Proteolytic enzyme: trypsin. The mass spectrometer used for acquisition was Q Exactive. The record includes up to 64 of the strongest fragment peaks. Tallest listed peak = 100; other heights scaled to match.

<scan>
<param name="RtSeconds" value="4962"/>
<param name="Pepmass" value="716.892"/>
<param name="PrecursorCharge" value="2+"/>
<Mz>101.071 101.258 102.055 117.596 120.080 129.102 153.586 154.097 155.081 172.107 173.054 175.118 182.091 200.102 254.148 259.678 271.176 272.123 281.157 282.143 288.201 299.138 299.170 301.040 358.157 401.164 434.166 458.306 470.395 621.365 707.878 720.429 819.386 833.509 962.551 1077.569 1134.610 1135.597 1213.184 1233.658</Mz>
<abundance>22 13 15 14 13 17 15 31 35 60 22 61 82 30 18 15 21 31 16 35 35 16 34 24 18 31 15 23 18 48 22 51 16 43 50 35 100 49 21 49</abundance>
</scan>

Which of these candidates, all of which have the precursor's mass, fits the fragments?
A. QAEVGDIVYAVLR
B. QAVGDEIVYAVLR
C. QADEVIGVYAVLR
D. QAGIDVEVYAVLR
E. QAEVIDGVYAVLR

Chosen: B (QAVGDEIVYAVLR).

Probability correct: 99%
Fragment matches:
175.118 y1+
288.201 y2+
458.306 y4+
621.365 y5+
720.429 y6+
833.509 y7+
962.551 y8+
1077.569 y9+
1134.610 y10+
1233.658 y11+
200.102 b2+
299.170 b3+
182.091 b2-H2O+
281.157 b3-H2O+
282.143 b3-NH3+
101.071 a1+
172.107 a2+
271.176 a3+
707.878 parent-H2O++
173.054 internal GD
272.123 internal VGD
358.157 internal DEI
401.164 internal VGDE
102.055 imm(E)